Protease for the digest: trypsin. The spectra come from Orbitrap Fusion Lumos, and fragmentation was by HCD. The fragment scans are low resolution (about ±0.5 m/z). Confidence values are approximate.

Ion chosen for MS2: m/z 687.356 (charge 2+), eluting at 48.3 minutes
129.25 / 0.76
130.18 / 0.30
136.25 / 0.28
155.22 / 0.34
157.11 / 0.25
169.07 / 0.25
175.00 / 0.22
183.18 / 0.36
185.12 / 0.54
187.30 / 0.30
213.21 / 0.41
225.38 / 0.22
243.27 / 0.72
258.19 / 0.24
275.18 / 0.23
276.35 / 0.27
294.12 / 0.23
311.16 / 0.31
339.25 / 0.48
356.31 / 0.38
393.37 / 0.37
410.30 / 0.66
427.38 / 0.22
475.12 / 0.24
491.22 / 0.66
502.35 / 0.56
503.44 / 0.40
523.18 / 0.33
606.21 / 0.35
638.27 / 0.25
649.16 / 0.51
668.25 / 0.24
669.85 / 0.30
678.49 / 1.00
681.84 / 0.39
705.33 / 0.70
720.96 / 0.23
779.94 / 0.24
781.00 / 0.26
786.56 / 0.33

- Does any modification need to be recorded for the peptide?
  No, there is none to report.

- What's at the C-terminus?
  Arginine [R].

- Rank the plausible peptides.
  QNIALEVDASGTR
Conf.: very strong
Other possibilities: none in contention

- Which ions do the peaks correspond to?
  157.11 is y1-H2O, 175.00 is y1, 243.27 is b2, 258.19 is y2-H2O, 276.35 is y2, 339.25 is b3-NH3, 356.31 is b3, 410.30 is b4-NH3, 427.38 is b4, 491.22 is y5, 606.21 is y6, 678.49 is prec-H2O++, 705.33 is y7

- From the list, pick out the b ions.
  b2, b3 and b4.

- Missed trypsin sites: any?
  No, none.

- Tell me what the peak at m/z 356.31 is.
  The peak at m/z 356.31 is assigned to b3, which represents the first 3 residues (QNI), charge 1+.

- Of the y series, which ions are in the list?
  y1, y2, y5, y6 and y7.